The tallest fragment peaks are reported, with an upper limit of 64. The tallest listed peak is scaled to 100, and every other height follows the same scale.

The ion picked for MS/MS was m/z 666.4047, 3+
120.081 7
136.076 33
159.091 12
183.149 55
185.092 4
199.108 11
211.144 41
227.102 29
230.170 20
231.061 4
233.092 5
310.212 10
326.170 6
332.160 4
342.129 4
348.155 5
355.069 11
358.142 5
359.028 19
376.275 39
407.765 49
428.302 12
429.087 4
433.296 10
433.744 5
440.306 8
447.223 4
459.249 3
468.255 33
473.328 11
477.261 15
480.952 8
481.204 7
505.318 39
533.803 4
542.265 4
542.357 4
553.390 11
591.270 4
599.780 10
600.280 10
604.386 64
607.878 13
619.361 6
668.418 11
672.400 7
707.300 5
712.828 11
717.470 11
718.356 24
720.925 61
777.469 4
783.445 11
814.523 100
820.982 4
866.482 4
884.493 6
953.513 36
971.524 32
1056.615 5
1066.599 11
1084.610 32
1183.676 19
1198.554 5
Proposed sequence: (+229.16)-PLLDDTSLVPIVEK(+229.16)
Conf.: 99%
Mods: a TMT 6/10/11-plex tag on the N-terminus and a TMT 6/10/11-plex tag on K14
Chemical formula: C86[13C]8H159N17[15N]2O27
Calculated monoisotopic mass: 1996.1862 Da
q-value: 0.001
Precursor neutral mass: 1996.192 Da
Marked peaks: y1 +K(+229.16) 376.275, y2 +E 505.318, y3 +V 604.386, y4 +I 717.470, y5 +P 814.523, y5^2 407.765, y9^2 607.878, b2 +(+229.16)-PL 440.306, b3 +L 553.390, b4 +D 668.418, b5 +D 783.445, b6 +T 884.493, b7 +S 971.524, b8 +L 1084.610, b9 +V 1183.676, b6-H2O 866.482, b7-H2O 953.513, b8-H2O 1066.599, a8 1056.615, int(PI-CO) 183.149, int(PI) 211.144, int(DD) 231.061, int(LVP) 310.212, intact tag 230.170

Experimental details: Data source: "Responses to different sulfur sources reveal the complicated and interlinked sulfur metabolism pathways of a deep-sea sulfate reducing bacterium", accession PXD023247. Sample from Oceanidesulfovibrio marinus. Recorded for this sample: run type: fraction series; strain: CS1; material: cells. Proteins were subjected to digestion with trypsin. Note that the data were acquired on Q Exactive Plus with HCD fragmentation.